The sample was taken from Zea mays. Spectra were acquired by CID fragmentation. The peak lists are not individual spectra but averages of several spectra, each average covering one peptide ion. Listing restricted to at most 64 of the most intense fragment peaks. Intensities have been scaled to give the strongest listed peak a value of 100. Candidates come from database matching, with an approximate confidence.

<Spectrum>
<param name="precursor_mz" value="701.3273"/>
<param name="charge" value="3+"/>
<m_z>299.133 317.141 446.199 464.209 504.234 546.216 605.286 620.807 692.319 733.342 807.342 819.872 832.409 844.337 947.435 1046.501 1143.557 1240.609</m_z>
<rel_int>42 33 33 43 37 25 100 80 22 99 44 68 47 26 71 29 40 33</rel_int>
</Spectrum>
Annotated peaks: 504.23 is y4, 605.29 is y5, 733.34 is y6, 832.41 is y7, 947.44 is y8, 1046.50 is y9, 1143.56 is y10, 1240.61 is y11, 620.81 is y11²⁺, 819.87 is y15²⁺, 317.14 is b4, 464.21 is b5, 299.13 is b4-H2O, 446.20 is b5-H2O, 844.34 is b9-H2O
Proposed sequence: SGTAFPADDPPVDVQTEEAR (confidence 99%)
Modified residues: none
Formula: C89H136N24O35
Theoretical neutral mass: 2100.9600 Da
Bond coverage: 10 of 19
Order not fixed by the main ion series: S1-A4, P6-D9, E17-R20